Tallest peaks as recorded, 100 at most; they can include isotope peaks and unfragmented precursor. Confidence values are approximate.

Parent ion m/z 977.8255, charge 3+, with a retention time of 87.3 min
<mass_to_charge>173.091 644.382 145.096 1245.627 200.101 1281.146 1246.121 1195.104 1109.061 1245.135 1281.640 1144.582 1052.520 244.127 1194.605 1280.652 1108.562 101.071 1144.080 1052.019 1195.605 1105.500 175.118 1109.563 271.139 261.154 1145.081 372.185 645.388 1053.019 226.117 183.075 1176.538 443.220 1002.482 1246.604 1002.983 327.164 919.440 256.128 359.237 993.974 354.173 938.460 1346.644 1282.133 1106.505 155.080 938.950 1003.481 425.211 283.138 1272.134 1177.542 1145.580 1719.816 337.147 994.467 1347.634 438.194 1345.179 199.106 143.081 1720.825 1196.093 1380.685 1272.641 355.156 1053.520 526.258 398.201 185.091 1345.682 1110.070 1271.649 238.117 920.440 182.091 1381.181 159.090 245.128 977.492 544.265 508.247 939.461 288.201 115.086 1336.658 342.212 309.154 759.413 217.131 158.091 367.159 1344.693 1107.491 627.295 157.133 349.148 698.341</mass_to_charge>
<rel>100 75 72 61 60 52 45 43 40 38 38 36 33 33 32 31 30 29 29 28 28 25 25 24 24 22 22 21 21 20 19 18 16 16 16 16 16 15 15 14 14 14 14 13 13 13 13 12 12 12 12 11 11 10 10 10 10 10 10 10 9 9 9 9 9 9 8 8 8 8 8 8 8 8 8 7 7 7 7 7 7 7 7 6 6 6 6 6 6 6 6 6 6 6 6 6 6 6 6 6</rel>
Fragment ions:
175.12  y1
288.20  y2
359.24  y3
644.38  y5
759.41  y6
919.44  y7
1105.50  y9
1176.54  y10
1346.64  y12
1719.82  y15
938.46  y16 2+
1002.48  y17 2+
1052.02  y18 2+
1108.56  y19 2+
1144.08  y20 2+
1194.61  y21 2+
1245.14  y22 2+
1280.65  y23 2+
173.09  b2
244.13  b3
372.19  b4
443.22  b5
544.27  b6
158.09  y1-NH3
342.21  y3-NH3
993.97  y17-NH3 2+
1271.65  y23-H2O 2+
1272.13  y23-NH3 2+
155.08  b2-H2O
226.12  b3-H2O
354.17  b4-H2O
355.16  b4-NH3
425.21  b5-H2O
526.26  b6-H2O
698.34  b8-H2O
145.10  a2
115.09  int. AA-CO
143.08  int. AA
200.10  int. AQ
217.13  int. PF-CO
245.13  int. PF
271.14  int. AAQ
101.07  imm Q
159.09  imm W
645.39  y5 iso1
920.44  y7 iso1
994.47  y17-NH3 2+ iso1
1002.98  y17 2+ iso1
1003.48  y17 2+ iso2
1052.52  y18 2+ iso1
1053.02  y18 2+ iso2
1053.52  y18 2+ iso3
1106.51  y9 iso1
1109.06  y19 2+ iso1
1109.56  y19 2+ iso2
1110.07  y19 2+ iso3
1144.58  y20 2+ iso1
1145.08  y20 2+ iso2
1145.58  y20 2+ iso3
1177.54  y10 iso1
1195.10  y21 2+ iso1
1195.61  y21 2+ iso2
1245.63  y22 2+ iso1
1246.12  y22 2+ iso2
1272.64  y23-NH3 2+ iso1
1281.15  y23 2+ iso1
1281.64  y23 2+ iso2
1282.13  y23 2+ iso3
1720.83  y15 iso1
First choice: TAAQATTALVQRPFEGLAGEC(+57.02)DWVALR
Posterior probability: 99%
Modified residues: carbamidomethylation on C21
Elemental formula: C128H203N37O40S
Monoisotopic mass: 2930.4709 Da
Mass error: -5.5 ppm
Backbone bonds with an ion: 20 of 26
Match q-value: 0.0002
Protein match: DUF5926 domain-containing protein (SCO3974, Q93J33)
Organism: Streptomyces coelicolor
Precursor neutral mass: 2930.455 Da
Residues whose order the peaks leave open: T1-A2, P13-E15, G16-L17, G19-E20, W23-V24

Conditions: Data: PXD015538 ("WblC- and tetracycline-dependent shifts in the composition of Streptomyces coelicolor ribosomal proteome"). Species sampled: Streptomyces coelicolor A3(2). The study tests whether the antibiotic-responsive transcription factor WblC (WhiB7) changes the protein composition of ribosomes during tetracycline stress in Streptomyces coelicolor. 70S ribosome fractions from untreated wild type, tetracycline-treated wild type and tetracycline-treated ΔwblC cells were compared by label-free quantitative proteomics. Peptides were produced with trypsin as the protease. Spectra were recorded on Q Exactive using HCD fragmentation.